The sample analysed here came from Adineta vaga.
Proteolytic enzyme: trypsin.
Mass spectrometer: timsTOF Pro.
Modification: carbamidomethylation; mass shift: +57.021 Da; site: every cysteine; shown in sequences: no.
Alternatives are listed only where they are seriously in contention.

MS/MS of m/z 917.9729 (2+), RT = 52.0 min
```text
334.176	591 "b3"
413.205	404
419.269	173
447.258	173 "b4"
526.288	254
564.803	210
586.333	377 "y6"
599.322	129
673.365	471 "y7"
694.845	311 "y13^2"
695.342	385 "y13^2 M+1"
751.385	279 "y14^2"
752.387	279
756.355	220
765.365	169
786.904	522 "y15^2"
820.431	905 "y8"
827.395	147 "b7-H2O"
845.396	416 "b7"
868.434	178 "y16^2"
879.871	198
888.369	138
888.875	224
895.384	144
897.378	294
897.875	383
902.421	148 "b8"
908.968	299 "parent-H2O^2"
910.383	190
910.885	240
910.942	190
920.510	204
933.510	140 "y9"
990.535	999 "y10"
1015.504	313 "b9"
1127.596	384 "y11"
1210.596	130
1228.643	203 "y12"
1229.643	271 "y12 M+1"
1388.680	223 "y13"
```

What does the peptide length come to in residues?
Peptide length = 17 residues.

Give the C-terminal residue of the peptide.
Arginine (R)

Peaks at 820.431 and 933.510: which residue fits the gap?
Observed difference: 113.079. Matching residue: leucine or isoleucine (L/I). Residue mass: 113.084.

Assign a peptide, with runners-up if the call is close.
VYAICTHGIFSGPAVSR
How sure: almost certain, 99%
Alternative assignments: none in contention

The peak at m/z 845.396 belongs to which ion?
m/z 845.396 is labelled b7, which refers to the first 7 residues (VYAICTH), charge 1+.